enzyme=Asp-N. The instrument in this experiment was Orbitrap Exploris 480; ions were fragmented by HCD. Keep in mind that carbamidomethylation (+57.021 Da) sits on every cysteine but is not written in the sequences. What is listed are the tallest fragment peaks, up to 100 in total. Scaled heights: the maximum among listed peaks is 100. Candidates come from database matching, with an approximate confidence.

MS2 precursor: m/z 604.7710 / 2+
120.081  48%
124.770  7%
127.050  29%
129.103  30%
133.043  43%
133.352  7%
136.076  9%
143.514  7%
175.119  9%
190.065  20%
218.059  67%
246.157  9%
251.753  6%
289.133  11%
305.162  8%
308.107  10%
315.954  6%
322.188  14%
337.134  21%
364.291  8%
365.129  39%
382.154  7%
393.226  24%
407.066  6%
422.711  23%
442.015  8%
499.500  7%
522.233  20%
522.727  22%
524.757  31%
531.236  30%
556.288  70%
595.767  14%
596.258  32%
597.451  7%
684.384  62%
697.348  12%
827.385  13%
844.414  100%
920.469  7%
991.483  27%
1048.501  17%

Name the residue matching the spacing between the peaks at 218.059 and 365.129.
The gap equals 147.070 and corresponds to phenylalanine (F), which has a residue mass of 147.068.

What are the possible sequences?
* CGFCKYARF (0.99)

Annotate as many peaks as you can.
120.081 F immonium, 133.043 a1, 136.076 Y immonium, 190.065 a2, 218.059 b2, 289.133 int. CK, 305.162 y2-NH3, 308.107 int. FC, 322.188 y2, 337.134 a3, 365.129 b3, 393.226 y3, 422.711 y6++, 522.233 b8++, 524.757 y8++, 556.288 y4, 595.767 precursor-H2O++, 596.258 precursor-NH3++, 684.384 y5, 827.385 y6-NH3, 844.414 y6, 991.483 y7, 1048.501 y8

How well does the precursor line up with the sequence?
Theoretical m/z = 604.7706, thus error = +0.6 ppm.

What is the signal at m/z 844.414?
Peak at m/z 844.414, assigned y6: the last 6 residues (CKYARF), charge 1+.